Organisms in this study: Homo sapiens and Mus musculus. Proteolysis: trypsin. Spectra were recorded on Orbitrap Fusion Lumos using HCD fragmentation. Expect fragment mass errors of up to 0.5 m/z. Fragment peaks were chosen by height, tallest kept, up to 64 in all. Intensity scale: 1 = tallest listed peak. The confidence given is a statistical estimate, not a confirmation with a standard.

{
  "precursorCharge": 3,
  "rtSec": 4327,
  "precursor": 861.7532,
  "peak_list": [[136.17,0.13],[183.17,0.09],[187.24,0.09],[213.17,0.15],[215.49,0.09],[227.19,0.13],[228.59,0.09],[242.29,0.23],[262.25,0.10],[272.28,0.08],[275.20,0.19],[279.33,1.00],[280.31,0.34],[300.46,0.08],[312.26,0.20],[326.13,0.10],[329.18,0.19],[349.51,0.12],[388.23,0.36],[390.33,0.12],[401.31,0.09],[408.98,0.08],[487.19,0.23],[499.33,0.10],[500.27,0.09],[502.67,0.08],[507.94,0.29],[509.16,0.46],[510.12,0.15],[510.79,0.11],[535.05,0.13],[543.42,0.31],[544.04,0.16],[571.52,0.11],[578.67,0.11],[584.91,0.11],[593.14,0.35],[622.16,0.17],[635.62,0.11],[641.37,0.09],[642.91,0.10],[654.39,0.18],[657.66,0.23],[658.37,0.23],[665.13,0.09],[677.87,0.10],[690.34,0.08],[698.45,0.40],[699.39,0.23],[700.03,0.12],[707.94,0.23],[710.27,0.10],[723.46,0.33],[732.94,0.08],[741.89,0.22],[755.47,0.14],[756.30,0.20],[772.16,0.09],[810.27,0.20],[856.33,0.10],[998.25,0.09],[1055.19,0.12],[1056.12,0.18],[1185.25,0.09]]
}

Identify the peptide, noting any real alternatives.
PM(+15.99)RAGPEVEWTEDLALDLGPQSR (prob. 95%)

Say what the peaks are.
262.25 y2
329.18 y6(2+)
390.33 y3
401.31 b3
487.19 y4
544.04 y5
593.14 y11(2+)
635.62 b11(2+)
707.94 y13(2+)
772.16 y7

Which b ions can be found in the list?
b3 and b11.